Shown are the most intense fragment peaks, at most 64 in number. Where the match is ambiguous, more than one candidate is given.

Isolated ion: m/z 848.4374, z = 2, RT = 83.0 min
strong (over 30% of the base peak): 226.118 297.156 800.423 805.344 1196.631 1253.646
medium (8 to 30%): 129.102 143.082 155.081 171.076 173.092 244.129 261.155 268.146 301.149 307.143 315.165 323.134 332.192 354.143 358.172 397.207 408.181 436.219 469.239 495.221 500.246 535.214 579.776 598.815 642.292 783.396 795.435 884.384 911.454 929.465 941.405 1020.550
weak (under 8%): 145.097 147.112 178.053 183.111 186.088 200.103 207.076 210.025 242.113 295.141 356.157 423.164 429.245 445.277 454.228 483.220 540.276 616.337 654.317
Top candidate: (carb)-VTAQGPGLEPSGNIANK
Estimated confidence: probable
Chemical formula: C71H118N22O26 | Monoisotopic mass: 1694.8588 Da | Matched intensity: 66% | Bonds covered: 13 of 16 | Protein: Filamin-A (FLNA, P21333) | Residues: 384-400 | Neutral mass: 1694.860 Da | Stretches of unproven order: P6-G7, P10-S11, G12-N13
Peak assignments:
  800.42 y8
  226.12 b2-H2O
  1196.63 y12
  1253.65 y13
  297.16 b3-H2O
  929.47 y9
  244.13 b2
  500.25 b5
  332.19 y3
  315.17 b3
  143.08 b1
  911.45 y9-H2O
  301.15 internal TAQ
  173.09 internal TA
  155.08 internal GP
  261.16 y2
  397.21 internal PGLE
  783.40 y8-NH3
  469.24 internal PSGNI
  358.17 internal TAQG
  129.10 y1-H2O
  598.82 y12²⁺
  356.16 internal PSGN
  616.34 y6
  200.10 internal AQ
  654.32 b7
  242.11 internal PSG
  483.22 b5-NH3
  147.11 y1
  145.10 internal TA-CO
  445.28 y4
  540.28 internal PSGNIA
  186.09 internal QG

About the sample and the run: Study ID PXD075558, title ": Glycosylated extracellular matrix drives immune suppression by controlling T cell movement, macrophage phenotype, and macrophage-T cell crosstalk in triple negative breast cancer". Sample origin: Homo sapiens. The protease used was trypsin. Instrument | Q Exactive.